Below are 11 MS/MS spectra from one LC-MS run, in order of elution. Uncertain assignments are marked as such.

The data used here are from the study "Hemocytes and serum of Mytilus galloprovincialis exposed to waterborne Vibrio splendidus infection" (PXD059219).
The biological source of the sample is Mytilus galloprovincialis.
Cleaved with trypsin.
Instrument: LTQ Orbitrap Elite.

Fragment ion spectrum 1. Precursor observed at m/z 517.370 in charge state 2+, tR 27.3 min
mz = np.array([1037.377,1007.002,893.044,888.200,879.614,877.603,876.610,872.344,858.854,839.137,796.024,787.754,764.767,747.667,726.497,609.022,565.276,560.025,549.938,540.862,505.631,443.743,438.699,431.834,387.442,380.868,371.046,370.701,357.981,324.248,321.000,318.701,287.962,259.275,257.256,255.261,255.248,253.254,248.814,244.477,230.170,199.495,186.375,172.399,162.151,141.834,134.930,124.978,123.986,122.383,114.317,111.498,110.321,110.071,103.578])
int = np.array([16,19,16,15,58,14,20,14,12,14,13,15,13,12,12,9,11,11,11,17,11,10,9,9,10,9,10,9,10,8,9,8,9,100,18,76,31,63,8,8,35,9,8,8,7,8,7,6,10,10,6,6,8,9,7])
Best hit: not identified
Measured neutral mass: 1032.725 Da

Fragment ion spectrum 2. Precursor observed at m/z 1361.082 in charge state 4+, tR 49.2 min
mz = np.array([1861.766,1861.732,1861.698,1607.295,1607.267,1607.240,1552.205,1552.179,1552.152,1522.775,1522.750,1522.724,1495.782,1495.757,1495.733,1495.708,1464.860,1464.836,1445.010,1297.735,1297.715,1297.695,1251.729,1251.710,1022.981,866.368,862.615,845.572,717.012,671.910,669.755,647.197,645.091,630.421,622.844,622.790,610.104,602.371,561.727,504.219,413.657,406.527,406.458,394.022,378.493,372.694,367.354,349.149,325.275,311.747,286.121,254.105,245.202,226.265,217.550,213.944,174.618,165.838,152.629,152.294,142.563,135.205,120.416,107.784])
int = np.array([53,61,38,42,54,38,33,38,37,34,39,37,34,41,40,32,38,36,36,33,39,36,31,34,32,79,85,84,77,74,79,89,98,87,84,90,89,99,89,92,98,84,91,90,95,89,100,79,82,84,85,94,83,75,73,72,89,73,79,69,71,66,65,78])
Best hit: [TMT6plex]-FRWSYDC[Carbamidomethyl]EENYSYNSRYWFGHGC[Carbamidomethyl]NNPHYNYDPYIEHC[Carbamidomethyl]RR
Certainty: 60%
Other candidates: anything else, 40%
Measured neutral mass: 5440.299 Da
Marked peaks: 622.790 b7²⁺

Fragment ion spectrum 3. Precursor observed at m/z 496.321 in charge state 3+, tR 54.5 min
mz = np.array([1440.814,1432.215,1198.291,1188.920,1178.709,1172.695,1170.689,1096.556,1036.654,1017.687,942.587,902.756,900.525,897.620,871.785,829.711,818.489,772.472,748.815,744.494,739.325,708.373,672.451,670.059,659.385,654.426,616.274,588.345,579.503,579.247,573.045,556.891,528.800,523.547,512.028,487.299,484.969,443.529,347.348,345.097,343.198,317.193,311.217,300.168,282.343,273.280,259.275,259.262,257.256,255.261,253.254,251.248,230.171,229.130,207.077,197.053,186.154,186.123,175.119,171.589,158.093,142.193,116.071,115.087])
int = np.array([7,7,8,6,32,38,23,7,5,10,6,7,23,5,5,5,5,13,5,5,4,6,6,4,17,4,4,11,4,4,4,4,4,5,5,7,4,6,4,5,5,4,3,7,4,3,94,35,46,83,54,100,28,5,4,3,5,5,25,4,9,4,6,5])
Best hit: [TMT6plex]-K[TMT6plex]QLATK[Acetyl]AAR
Certainty: 90%
Measured neutral mass: 1485.941 Da
Marked peaks: 158.093 y1-NH3, 175.119 y1, 229.130 y2-NH3, 230.171 intact tag, 300.168 y3-NH3, 317.193 y3, 487.299 y4, 588.345 y5, 659.385 y6, 772.472 y7, 900.525 y8

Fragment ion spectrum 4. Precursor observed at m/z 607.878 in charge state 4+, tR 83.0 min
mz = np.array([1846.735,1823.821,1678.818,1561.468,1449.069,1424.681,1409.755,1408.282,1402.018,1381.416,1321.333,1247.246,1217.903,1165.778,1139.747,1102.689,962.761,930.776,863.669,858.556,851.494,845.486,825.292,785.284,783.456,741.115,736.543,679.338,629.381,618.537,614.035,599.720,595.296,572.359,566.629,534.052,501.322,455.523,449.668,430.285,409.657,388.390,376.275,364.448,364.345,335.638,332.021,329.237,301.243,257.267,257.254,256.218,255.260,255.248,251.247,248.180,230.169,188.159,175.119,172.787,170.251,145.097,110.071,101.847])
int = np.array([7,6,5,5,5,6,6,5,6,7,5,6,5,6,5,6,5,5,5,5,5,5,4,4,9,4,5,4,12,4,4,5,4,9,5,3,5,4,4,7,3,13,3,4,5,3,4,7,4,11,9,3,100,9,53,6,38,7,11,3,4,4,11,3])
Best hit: [TMT6plex]-VTAAGPGIEK[TMT6plex]TGVVASK[TMT6plex]R
Certainty: 85%
Other candidates: anything else, 15%
Measured neutral mass: 2427.483 Da
Marked peaks: 175.119 y1, 230.169 intact tag, 301.243 a1, 329.237 b1, 430.285 b2, 501.322 b3, 572.359 b4, 629.381 b5, 783.456 b7

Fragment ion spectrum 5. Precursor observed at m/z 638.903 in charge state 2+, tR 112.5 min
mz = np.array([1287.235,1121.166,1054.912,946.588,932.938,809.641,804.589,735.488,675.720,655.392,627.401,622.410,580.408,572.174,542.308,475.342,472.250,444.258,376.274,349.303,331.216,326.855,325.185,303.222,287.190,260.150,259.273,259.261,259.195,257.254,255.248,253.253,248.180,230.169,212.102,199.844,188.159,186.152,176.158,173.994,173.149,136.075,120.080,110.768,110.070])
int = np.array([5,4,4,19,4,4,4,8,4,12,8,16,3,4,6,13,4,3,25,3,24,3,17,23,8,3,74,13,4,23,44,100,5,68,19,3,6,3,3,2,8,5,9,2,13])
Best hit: [TMT6plex]-TPNLFVK[TMT6plex]
Certainty: 80%
Other candidates: anything else, 20%
Measured neutral mass: 1275.791 Da
Marked peaks: 120.080 imm. F, 230.169 intact tag, 303.222 a1, 325.185 int(PNL), 331.216 b1, 376.274 y1, 472.250 int(PNLF), 475.342 y2, 542.308 b3, 622.410 y3, 627.401 a4, 655.392 b4, 735.488 y4, 946.588 y6

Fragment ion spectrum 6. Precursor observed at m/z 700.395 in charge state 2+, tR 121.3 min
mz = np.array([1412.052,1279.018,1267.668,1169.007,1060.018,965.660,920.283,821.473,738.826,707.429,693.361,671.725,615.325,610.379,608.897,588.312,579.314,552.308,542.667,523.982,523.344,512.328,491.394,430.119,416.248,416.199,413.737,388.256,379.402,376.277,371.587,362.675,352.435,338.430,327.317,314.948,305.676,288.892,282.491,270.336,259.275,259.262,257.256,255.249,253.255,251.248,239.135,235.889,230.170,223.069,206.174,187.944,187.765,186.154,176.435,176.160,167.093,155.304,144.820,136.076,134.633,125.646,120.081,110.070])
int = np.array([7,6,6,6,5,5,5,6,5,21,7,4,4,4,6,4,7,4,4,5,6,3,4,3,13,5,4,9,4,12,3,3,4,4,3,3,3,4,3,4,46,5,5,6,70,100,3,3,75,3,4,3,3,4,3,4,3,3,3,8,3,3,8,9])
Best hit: [TMT6plex]-WYNPSFK[TMT6plex]
Certainty: 90%
Measured neutral mass: 1398.775 Da
Marked peaks: 120.081 imm. F, 136.076 imm. Y, 230.170 intact tag, 376.277 y1, 388.256 a1, 416.248 b1, 523.344 y2, 579.314 b2, 610.379 y3, 693.361 b3, 707.429 y4, 821.473 y5

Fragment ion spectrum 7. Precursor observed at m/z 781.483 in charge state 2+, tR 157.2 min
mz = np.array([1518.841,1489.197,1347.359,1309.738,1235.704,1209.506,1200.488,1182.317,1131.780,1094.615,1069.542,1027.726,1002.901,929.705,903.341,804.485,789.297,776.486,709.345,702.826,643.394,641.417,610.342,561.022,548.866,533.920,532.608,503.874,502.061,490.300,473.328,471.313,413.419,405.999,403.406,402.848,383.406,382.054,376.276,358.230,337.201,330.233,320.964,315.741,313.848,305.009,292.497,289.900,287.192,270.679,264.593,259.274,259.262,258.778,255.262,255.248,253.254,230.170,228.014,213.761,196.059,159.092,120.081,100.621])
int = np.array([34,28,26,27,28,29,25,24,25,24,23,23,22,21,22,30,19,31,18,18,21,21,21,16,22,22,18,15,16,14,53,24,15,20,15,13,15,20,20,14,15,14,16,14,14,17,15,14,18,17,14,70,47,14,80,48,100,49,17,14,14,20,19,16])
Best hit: [TMT6plex]-GALLGYVWPK[TMT6plex]
Certainty: 85%
Other candidates: anything else, 15%
Measured neutral mass: 1560.951 Da
Marked peaks: 159.092 imm. W, 230.170 intact tag, 287.192 b1, 330.233 a2, 358.230 b2, 376.276 y1, 471.313 b3, 473.328 y2, 641.417 b5, 776.486 a6, 804.485 b6

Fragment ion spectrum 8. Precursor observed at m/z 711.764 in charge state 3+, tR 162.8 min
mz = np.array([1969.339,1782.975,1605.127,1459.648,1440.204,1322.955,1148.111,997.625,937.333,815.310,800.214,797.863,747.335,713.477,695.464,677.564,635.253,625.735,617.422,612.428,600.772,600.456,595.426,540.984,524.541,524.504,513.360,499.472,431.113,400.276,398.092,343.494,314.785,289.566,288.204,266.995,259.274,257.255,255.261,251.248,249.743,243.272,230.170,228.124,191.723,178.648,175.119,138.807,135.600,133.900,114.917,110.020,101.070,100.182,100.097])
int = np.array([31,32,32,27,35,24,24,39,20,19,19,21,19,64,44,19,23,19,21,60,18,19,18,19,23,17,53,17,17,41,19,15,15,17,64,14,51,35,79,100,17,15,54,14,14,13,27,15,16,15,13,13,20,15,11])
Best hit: [TMT6plex]-AVLVTVGQLAGYDQIK[TMT6plex]
Certainty: 80%
Other candidates: anything else, 20%
Measured neutral mass: 2132.270 Da
Marked peaks: 101.070 imm. Q, 230.170 intact tag, 400.276 b2, 513.360 b3, 612.428 b4, 617.422 y3, 695.464 b5-H2O, 713.477 b5, 997.625 b8

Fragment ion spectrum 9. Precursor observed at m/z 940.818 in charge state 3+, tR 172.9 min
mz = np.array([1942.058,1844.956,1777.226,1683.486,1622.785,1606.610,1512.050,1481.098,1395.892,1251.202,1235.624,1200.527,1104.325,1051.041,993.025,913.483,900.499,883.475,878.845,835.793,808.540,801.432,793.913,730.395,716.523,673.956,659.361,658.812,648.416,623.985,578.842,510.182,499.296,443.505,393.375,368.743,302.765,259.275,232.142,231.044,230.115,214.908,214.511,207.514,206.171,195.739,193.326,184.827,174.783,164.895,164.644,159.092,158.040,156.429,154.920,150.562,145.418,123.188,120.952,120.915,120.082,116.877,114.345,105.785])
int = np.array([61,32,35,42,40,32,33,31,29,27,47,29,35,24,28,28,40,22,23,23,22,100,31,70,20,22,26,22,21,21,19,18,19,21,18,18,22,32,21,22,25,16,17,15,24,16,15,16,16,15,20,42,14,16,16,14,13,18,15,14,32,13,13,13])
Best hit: [TMT6plex]-QVSDAAVAVQGSGWSWLGYNPVSGR
Certainty: 90%
Measured neutral mass: 2819.432 Da
Marked peaks: 159.092 imm. W, 232.142 y2, 659.361 b4, 730.395 b5, 801.432 b6, 883.475 b7-NH3, 900.499 b7, 1235.624 y11, 1622.785 y15

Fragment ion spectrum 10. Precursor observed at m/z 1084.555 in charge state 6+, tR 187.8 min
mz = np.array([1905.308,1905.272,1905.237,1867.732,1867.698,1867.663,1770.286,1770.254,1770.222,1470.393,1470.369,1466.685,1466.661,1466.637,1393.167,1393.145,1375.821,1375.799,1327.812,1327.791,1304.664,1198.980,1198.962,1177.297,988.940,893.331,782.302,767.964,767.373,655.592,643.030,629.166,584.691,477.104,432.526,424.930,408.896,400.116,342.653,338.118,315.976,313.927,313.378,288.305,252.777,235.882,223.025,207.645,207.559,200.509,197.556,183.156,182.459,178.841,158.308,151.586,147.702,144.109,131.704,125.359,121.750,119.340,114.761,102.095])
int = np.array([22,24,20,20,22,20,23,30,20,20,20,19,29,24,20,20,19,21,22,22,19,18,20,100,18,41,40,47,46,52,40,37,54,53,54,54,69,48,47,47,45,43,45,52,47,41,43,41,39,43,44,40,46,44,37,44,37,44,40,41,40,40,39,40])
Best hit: unidentified
Measured neutral mass: 6501.286 Da

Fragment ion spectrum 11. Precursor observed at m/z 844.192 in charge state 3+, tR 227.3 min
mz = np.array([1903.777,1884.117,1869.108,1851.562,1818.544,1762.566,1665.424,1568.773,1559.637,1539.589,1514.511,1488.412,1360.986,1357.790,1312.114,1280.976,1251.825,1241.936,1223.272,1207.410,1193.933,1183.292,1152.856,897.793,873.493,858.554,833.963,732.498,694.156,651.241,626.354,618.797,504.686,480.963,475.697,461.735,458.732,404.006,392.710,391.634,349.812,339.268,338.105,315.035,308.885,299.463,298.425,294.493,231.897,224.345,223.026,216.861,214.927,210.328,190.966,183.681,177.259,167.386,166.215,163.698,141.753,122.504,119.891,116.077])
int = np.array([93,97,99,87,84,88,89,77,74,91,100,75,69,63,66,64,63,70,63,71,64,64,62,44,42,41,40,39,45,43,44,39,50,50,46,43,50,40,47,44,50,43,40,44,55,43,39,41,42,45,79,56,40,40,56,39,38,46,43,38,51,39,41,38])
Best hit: not identified
Measured neutral mass: 2529.554 Da